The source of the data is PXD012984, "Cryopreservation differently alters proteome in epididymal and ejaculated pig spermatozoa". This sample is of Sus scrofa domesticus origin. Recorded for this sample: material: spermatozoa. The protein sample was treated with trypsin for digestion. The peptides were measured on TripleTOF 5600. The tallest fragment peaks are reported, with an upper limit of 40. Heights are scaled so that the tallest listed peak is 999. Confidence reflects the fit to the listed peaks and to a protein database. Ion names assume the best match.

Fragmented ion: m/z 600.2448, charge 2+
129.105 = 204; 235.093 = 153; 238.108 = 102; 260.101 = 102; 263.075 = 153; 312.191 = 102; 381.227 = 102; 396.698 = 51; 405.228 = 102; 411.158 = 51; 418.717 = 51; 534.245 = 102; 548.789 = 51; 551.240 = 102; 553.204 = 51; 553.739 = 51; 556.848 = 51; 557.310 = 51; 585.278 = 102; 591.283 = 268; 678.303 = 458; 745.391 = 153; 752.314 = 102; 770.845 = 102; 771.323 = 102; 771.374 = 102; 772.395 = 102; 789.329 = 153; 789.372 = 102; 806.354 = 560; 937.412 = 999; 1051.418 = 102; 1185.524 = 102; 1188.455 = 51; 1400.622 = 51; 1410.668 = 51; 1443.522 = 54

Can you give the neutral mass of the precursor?
From (m/z − 1.00728) × 2 we get 1198.475 Da.

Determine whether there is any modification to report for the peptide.
Modifications to report: none.

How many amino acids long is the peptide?
Residues: 10.

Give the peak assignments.
m/z 534.245: y4+
m/z 591.283: y5+ +G
m/z 678.303: y6+ +S
m/z 806.354: y7+ +Q
m/z 937.412: y8+ +M
m/z 789.329: y7-NH3+
m/z 1051.418: y9-NH3+
m/z 235.093: a2+

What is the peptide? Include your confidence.
MMMQSGETER - 99%

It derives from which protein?
ADP/ATP translocase (SLC25A31, F1RRA6), residues 254 to 263; the same sequence is also encoded elsewhere (other genes: 1).

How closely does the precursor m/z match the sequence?
The mass error is -2.5 ppm, as the calculated m/z is 600.2463.

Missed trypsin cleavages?
It has none.